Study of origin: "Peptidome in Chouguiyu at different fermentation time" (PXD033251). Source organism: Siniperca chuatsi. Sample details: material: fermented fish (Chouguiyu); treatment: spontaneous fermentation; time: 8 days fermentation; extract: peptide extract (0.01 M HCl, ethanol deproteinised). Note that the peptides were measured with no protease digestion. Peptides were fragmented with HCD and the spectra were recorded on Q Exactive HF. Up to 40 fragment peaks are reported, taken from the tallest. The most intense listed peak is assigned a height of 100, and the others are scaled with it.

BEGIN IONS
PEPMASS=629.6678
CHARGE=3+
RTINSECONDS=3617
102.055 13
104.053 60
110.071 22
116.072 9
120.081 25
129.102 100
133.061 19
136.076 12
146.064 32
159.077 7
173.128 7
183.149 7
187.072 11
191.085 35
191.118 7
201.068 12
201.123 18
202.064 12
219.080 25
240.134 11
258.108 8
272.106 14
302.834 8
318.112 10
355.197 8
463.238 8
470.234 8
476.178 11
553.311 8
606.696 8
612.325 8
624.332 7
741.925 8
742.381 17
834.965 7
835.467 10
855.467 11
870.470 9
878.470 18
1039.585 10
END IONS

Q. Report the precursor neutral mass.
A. Mass (neutral) 1885.982 Da, computed as (m/z − 1.00728) × 3.

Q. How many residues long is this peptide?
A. Length: 18 residues.

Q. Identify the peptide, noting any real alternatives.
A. MSADAMLKALLGSKHTVN
Probability correct: 99%

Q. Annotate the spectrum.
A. 104.053 (imm(M)), 110.071 (imm(H)), 133.061 (y1), 159.077 (int. SA), 173.128 (int. TV-CO), 187.072 (int. AD), 191.085 (a2), 201.068 (b2-H2O), 201.123 (int. TV), 219.080 (b2), 258.108 (int. ADA), 272.106 (b3-H2O), 318.112 (int. DAM), 470.234 (y4), 476.178 (b5), 741.925 (y14 2+), 742.381 (y7), 834.965 (y16 2+), 835.467 (y16 2+ isotope), 855.467 (y8), 878.470 (y17 2+), 1039.585 (y10)